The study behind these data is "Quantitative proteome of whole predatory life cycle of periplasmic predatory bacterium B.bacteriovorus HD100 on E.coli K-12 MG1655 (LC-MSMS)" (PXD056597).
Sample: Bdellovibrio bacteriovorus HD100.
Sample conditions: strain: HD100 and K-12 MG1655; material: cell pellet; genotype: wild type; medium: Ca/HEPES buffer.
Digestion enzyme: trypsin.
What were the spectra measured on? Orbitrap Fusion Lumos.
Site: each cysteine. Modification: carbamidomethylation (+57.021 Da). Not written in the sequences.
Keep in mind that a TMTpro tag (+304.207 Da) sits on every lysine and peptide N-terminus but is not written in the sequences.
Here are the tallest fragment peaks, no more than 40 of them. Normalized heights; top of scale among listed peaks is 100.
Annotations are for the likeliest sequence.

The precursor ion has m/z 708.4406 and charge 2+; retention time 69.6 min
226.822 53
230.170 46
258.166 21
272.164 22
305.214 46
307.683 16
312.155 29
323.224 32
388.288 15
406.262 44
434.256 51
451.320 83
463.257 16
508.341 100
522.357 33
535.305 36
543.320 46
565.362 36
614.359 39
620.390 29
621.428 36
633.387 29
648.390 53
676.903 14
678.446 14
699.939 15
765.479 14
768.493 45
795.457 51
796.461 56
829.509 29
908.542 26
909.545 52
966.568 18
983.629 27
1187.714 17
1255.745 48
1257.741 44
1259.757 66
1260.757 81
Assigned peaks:
451.32	y1 +K
508.34	y2 +G
621.43	y3 +I
768.49	y4 +F
434.26	b1 +E
535.31	b2 +T
648.39	b3 +I
795.46	b4 +F
908.54	b5 +I
406.26	a1
620.39	a3
305.21	intact tag
Rank 1: ETIFIGK
How sure: high, 99%
Modified residues: only the fixed ones
Molecular formula: C54[13C]14H112N10[15N]4O17
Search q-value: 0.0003
Taxon: Bdellovibrio bacteriovorus
Stretches of unproven order: none